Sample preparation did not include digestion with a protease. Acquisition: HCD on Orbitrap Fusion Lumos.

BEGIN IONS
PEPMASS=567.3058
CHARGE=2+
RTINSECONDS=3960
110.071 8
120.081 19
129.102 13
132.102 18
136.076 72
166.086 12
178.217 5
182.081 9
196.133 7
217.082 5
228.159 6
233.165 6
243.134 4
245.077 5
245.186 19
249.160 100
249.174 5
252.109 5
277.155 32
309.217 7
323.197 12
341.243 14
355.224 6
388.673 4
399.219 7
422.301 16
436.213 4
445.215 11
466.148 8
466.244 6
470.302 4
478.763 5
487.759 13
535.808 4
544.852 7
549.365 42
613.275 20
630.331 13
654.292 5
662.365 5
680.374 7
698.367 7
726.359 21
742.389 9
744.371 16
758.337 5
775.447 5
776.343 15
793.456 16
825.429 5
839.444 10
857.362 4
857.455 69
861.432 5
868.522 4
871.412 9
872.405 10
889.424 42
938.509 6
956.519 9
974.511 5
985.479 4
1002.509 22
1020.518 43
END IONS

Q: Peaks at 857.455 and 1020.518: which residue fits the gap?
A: The interval measures 163.063 and matches tyrosine (Y), residue mass 163.063.

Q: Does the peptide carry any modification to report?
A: Yes, the following: oxidation on M7.

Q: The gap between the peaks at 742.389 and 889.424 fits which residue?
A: Observed 147.035, residue mass 147.035, matched to methionine (M) with oxidation.

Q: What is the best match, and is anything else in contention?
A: IYLNHTM(+15.99)LL
Conf.: 0.99
Alternatives: none

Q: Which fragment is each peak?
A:
m/z 132.10: y(1)
m/z 245.19: y(2)
m/z 630.33: y(5)
m/z 744.37: y(6)
m/z 857.46: y(7)
m/z 1020.52: y(8)
m/z 277.16: b(2)
m/z 742.39: b(6)
m/z 889.42: b(7)
m/z 445.22: b(7)²⁺
m/z 1002.51: b(8)
m/z 680.37: y(6)-CH4SO
m/z 726.36: y(6)-H2O
m/z 793.46: y(7)-CH4SO
m/z 839.44: y(7)-H2O
m/z 956.52: y(8)-CH4SO
m/z 825.43: b(7)-CH4SO
m/z 871.41: b(7)-H2O
m/z 872.41: b(7)-NH3
m/z 436.21: b(7)-H2O²⁺
m/z 938.51: b(8)-CH4SO
m/z 985.48: b(8)-NH3
m/z 249.16: a(2)
m/z 861.43: a(7)
m/z 974.51: a(8)
m/z 252.11: internal NH
m/z 466.24: internal LNHT
m/z 110.07: imm. H
m/z 136.08: imm. Y

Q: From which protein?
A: eIF-2-alpha kinase GCN2 (EIF2AK4, Q9P2K8), residues 1198 to 1206.

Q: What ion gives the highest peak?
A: Peak m/z 249.160 -> a(2): the first 2 residues (IY), charge 1+, minus CO.